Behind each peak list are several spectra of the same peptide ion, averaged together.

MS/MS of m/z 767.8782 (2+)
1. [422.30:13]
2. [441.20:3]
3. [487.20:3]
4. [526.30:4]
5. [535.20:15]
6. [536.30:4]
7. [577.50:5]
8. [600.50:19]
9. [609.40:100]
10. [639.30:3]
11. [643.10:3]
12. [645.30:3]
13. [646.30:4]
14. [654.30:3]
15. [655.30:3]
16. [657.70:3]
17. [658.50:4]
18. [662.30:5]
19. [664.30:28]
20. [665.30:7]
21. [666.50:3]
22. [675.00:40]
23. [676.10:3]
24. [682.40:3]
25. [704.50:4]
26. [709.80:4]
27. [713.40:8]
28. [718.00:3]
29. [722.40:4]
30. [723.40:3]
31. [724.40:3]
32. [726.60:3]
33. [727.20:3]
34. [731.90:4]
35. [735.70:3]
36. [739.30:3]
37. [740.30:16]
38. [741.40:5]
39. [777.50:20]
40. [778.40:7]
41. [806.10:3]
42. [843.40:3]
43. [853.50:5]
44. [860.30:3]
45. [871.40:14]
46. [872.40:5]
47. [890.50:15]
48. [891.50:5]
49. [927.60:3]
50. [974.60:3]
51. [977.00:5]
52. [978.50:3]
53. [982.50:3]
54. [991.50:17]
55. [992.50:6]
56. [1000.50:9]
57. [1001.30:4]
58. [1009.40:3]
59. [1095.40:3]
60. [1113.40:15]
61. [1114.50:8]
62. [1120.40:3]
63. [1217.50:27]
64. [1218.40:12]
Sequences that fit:
#1 GEMPETLLEIM(+15.99)QK | 99%
Theoretical neutral mass: 1533.7419 Da
Share of listed intensity explained: 76%
Bond coverage: 8 of 12
Protein: Universal stress protein D (uspD, P0AAB8)
Location: 89-101
Species: Escherichia coli
Order not shown by the fragments: G1-E2, P4-E5, M11-K13
Annotation: 422.30 -> y3 | 535.20 -> y4 | 664.30 -> y5 | 777.50 -> y6 | 890.50 -> y7 | 991.50 -> y8 | 1217.50 -> y10 | 609.40 -> y10 2+ | 675.00 -> y11 2+ | 645.30 -> b6 | 871.40 -> b8 | 1000.50 -> b9 | 1113.40 -> b10 | 646.30 -> y5-H2O | 600.50 -> y10-H2O 2+ | 526.30 -> b5-H2O | 740.30 -> b7-H2O | 853.50 -> b8-H2O | 982.50 -> b9-H2O | 536.30 -> y4 M+1 | 665.30 -> y5 M+1 | 741.40 -> b7-H2O M+1 | 778.40 -> y6 M+1 | 891.50 -> y7 M+1 | 992.50 -> y8 M+1 | 1114.50 -> b10 M+1 | 1218.40 -> y10 M+1

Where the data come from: Source organism: Escherichia coli. Fragmentation = CID. Low-resolution MS/MS; allow 0.5 m/z on fragment masses.